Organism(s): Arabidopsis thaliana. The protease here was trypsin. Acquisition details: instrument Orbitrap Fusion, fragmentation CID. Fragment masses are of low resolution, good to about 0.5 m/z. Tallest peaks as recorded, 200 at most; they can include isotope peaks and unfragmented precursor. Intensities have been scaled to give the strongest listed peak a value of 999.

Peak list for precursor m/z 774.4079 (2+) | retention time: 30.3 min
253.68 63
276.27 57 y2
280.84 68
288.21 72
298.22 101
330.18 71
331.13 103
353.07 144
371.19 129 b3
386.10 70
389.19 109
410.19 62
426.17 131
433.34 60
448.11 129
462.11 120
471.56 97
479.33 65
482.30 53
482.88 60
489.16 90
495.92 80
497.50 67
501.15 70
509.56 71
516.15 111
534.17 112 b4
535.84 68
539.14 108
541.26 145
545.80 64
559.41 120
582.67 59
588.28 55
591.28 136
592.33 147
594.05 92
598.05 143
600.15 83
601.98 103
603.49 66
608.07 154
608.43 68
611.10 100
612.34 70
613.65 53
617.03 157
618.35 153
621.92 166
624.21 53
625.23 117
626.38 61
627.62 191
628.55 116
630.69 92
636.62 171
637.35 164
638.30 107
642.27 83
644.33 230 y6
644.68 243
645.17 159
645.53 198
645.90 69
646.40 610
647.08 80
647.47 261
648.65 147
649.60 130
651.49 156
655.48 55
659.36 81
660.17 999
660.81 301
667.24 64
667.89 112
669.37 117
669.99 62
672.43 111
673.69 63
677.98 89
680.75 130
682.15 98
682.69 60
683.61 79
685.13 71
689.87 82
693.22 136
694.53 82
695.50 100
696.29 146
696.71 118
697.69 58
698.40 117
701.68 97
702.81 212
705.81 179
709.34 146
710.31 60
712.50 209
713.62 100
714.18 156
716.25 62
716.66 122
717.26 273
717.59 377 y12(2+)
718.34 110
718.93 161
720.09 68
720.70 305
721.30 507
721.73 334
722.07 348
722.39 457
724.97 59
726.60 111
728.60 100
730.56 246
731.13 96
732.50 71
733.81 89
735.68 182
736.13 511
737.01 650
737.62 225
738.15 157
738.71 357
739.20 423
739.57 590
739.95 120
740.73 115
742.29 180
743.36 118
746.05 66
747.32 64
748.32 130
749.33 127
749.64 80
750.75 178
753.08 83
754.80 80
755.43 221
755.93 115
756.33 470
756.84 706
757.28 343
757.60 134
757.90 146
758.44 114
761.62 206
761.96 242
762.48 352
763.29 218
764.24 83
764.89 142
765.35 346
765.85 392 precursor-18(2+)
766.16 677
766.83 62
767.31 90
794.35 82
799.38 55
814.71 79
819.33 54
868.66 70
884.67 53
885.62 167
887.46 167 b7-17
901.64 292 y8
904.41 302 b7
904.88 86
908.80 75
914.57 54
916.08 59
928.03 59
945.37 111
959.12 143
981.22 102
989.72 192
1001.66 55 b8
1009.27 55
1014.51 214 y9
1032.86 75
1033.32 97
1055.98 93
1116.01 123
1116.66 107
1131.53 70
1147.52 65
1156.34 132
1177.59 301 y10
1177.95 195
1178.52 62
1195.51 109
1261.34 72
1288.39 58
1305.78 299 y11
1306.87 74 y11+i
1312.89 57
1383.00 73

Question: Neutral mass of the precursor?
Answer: The calculation (m/z − 1.00728) × 2 returns 1546.801 Da.

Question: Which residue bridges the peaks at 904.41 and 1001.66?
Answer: Delta = 97.25; match: proline (P) (residue mass 97.05).

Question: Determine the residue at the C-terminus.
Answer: K, that is, lysine.

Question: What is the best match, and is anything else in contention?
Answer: {"NKQYIQEPATVEK": "confident, 99%"}

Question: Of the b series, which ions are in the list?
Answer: b3, b4, b7 and b8.

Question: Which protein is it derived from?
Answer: Mitochondrial ATP synthase subunit G protein (C24_LOCUS19633, A0A5S9XWZ1), residues 53 to 65; it is shared, with other genes numbering 1.